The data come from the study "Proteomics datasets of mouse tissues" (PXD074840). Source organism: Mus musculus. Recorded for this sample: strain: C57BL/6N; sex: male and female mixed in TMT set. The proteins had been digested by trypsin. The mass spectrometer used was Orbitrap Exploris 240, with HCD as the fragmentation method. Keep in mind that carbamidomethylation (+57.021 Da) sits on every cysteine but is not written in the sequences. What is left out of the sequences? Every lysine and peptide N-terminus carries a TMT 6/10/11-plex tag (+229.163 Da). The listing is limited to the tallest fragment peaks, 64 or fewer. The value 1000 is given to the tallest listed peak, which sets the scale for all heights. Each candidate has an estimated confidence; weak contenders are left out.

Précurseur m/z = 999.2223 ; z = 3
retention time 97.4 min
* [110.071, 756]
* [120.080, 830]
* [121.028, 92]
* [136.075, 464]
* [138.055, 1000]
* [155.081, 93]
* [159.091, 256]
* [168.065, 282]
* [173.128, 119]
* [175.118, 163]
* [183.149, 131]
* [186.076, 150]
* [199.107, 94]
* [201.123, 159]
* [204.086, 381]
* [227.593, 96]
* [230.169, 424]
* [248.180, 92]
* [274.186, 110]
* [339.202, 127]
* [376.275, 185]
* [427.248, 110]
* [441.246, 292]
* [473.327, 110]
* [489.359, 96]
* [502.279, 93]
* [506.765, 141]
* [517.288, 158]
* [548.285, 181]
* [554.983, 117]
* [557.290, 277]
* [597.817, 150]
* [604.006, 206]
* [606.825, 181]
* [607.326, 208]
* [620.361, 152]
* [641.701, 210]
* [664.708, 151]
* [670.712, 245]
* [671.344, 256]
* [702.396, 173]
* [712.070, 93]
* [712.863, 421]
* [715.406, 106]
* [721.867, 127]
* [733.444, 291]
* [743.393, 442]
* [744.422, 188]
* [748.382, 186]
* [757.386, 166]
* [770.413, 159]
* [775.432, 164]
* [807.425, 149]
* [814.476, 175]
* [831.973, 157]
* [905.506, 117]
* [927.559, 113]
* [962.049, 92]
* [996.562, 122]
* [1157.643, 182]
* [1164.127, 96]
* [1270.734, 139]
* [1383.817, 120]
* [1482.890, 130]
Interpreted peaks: 175.118 [y1 +R] | 274.186 [y2 +V] | 715.406 [y7] | 814.476 [y8 +V] | 927.559 [y9 +L] | 1157.643 [y11 +ET] | 1270.734 [y12 +I] | 1383.817 [y13 +L] | 1482.890 [y14 +V] | 744.422 [b5] | 441.246 [b6(2+) +H] | 506.765 [b7(2+) +M] | 557.290 [b8(2+) +T] | 606.825 [b9(2+) +V] | 671.344 [b10(2+) +E] | 721.867 [b11(2+) +T] | 757.386 [b12(2+) +A] | 548.285 [b8-H2O(2+)] | 597.817 [b9-H2O(2+)] | 712.863 [b11-H2O(2+)] | 748.382 [b12-H2O(2+)] | 110.071 [imm(H)] | 230.169 [intact tag] | 607.326 [b9(2+) 13C]
Hits:
1. IAGCLHMTVETAVLIETLVALGAEVR | confident
Chemical formula: C129[13C]4H228N33[15N]O39S2
Explained intensity: 39%
Cleavages seen: 16 of 25
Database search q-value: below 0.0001